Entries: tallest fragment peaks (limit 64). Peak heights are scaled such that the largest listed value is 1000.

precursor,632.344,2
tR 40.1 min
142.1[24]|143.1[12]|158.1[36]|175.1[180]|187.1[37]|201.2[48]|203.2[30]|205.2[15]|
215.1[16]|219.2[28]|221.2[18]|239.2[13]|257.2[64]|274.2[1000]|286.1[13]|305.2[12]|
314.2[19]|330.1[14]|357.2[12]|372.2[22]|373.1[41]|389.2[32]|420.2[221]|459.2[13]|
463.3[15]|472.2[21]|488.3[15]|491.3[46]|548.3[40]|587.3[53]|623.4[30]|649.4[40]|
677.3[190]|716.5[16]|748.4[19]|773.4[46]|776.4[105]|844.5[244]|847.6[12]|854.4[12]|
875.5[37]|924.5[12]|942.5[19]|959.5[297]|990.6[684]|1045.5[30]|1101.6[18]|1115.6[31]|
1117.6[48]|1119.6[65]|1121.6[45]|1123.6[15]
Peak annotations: {"y2": 274.2, "b7": 990.6, "y8": 844.5, "b1": 420.2, "b4": 677.3, "y1": 175.1, "b5": 776.4, "y2-NH3": 257.2, "y5": 587.3, "y7": 773.4, "b2": 491.3, "a4": 649.4, "b3": 548.3, "b6": 875.5, "y1-NH3": 158.1, "y3": 389.2, "parent-H2O^2+": 623.4, "y3-NH3": 372.2}
Ranking:
1) [iTRAQ8plex]-DAGEVVDVR, confident, 99%
Modified residues: an iTRAQ 8-plex tag on the N-terminus
Intensity explained: 74%
Bond coverage: 8 of 8
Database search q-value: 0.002
Order taken from the database: none

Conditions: The sample was prepared from Vitis vinifera. Sample details: strain: 41B embryogenic cell line; material: nuclei of embryogenic suspension cells; medium: half-strength MS medium with glycerol, maltose and naphthoxyacetic acid; extract: NaCl fraction (nucleosolic proteins); itraq mix: wild type (4 channels) and VvMSA-RNAi (4 channels). The protein sample was treated with trypsin for digestion. Which instrument? LTQ Orbitrap Velos. MS2 resolution: low (0.5 m/z tolerance).